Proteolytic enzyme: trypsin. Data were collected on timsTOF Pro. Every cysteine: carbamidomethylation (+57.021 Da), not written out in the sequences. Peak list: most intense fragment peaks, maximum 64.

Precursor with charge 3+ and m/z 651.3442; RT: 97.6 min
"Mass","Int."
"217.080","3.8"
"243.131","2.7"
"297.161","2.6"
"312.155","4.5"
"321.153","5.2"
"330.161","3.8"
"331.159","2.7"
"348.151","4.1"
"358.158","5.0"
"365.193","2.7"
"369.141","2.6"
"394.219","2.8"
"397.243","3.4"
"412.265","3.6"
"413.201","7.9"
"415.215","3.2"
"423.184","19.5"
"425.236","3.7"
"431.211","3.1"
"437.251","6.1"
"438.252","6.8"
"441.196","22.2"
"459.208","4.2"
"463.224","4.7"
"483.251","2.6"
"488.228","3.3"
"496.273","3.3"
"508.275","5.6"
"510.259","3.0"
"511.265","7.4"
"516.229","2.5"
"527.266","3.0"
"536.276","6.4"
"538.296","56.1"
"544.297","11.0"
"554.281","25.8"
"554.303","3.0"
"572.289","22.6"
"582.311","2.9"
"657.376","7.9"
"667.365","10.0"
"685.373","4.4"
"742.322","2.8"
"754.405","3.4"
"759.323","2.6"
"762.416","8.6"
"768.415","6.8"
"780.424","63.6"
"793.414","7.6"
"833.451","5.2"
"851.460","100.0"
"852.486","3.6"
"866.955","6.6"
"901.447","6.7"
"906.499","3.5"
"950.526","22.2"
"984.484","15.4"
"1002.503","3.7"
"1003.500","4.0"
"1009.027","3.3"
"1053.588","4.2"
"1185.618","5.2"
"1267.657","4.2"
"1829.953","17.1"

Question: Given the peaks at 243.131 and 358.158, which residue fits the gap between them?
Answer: The separation is 115.027, consistent with aspartate (D) at residue mass 115.027.

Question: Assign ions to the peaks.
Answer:
ion	m/z
int. DT	217.080
b2	243.131
y2-NH3	321.153
a3	330.161
b3	358.158
int. AELT	415.215
a4	431.211
y3	437.251
b4-H2O	441.196
b4	459.208
y4	538.296
a5	544.297
b5-H2O	554.281
b5	572.289
a6	657.376
b6-H2O	667.365
b6	685.373
y6-H2O	762.416
b7-H2O	768.415
y6	780.424
y7-H2O	833.451
y7	851.460
b8	901.447
y8	950.526
b9-H2O	984.484
b9	1002.503
b9 M+1	1003.500
y11	1267.657

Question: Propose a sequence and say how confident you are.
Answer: ELDTLITDTVAELTVYR (confidence 99%)

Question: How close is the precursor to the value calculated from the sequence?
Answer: By calculation the m/z is 651.3456, which means an error of -2.2 ppm.

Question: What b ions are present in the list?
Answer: b2, b3, b4, b5, b6, b8 and b9.

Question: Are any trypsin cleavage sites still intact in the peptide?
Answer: None.